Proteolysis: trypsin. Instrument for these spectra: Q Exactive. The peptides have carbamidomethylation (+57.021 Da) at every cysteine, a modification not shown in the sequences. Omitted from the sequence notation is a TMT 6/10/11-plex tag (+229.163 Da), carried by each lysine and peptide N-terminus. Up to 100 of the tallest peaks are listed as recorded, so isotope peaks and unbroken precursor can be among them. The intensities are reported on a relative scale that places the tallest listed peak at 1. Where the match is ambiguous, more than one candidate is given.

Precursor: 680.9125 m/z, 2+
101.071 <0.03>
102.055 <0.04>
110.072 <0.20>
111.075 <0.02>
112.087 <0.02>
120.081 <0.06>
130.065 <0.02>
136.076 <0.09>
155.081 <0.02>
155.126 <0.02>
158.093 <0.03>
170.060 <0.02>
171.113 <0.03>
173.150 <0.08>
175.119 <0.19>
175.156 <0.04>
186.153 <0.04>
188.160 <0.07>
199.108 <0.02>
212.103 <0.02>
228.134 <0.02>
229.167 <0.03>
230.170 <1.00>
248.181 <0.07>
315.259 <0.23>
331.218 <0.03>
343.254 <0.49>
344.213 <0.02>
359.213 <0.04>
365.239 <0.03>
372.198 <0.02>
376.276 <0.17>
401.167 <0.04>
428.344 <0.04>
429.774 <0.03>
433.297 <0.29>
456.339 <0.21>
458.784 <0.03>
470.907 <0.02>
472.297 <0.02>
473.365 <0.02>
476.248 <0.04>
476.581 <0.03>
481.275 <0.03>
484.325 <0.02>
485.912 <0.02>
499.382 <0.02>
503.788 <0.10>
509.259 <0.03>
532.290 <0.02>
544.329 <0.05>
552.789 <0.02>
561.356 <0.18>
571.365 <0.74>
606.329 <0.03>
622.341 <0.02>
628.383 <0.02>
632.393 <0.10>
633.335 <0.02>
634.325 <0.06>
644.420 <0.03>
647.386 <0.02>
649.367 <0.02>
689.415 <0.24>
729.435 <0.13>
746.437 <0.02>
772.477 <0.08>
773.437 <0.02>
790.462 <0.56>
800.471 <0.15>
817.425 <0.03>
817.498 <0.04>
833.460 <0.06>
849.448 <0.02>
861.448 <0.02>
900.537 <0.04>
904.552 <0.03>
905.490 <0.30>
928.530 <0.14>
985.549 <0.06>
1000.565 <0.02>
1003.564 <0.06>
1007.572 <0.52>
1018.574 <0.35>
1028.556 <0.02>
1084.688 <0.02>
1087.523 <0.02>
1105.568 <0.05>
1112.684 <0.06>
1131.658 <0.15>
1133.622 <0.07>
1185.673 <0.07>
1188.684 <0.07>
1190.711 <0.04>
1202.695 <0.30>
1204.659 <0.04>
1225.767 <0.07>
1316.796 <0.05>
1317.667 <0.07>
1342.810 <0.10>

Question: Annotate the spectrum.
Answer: 376.276 y1 +K, 433.297 y2 +G, 561.356 y3 +Q, 632.393 y4 +A, 689.415 y5 +G, 790.462 y6 +T, 905.490 y7 +D, 1018.574 y8 +L, 343.254 b1 +L, 456.339 b2 +L, 571.365 b3 +D, 729.435 b5 +TG, 800.471 b6 +A, 928.530 b7 +Q, 985.549 b8 +G, 544.329 y3-17, 773.437 y6-17, 1000.565 y8-18, 315.259 a1, 428.344 a2, 772.477 a6, 900.537 a7, 101.071 immonium Q, 230.170 cleaved tag

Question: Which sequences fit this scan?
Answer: LLDTGAQGK - firm, 99%

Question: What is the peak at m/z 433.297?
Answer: mz=433.297; ion=y2; description=the last 2 residues (GK), charge 1+

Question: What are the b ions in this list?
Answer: b1, b2, b3, b5, b6, b7 and b8.